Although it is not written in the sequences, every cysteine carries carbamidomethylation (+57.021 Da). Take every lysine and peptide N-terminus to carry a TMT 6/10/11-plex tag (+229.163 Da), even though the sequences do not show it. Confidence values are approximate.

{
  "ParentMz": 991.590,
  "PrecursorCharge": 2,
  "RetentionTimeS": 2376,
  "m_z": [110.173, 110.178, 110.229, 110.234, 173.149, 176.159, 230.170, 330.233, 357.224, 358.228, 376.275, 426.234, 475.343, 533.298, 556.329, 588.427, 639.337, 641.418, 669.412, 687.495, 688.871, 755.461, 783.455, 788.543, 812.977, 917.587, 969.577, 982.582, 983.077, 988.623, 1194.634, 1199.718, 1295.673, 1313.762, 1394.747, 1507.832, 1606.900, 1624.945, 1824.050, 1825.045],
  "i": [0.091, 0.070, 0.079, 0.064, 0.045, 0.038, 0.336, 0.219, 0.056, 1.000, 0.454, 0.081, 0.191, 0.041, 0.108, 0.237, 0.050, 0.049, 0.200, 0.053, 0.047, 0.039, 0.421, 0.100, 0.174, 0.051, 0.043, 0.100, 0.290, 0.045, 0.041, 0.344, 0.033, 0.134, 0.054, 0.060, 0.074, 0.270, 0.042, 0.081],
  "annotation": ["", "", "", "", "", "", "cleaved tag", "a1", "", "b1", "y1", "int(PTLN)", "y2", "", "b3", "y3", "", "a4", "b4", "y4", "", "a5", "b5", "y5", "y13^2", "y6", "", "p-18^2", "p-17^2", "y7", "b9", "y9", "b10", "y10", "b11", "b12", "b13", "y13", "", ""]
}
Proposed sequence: QPTLNPNAETVLVK, 99%
Modified residues: only the fixed ones | Formula: C83[13C]8H154N20[15N]2O26 | Theoretical neutral mass: 1981.1614 Da | Matched intensity: 87% | Bonds covered: 11 of 13 | Precursor neutral mass: 1981.165 Da | Order not shown by the fragments: P2-T3, P6-N7

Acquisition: Sample source (organism): Oceanidesulfovibrio marinus. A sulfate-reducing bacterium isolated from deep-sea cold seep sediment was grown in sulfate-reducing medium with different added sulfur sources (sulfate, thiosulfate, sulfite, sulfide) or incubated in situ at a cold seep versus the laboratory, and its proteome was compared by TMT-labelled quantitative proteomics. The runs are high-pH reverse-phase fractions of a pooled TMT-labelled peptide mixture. Experimental condition: run type: fraction series; strain: CS1; material: cells. The protease here was trypsin. Data were collected with HCD fragmentation on Q Exactive Plus.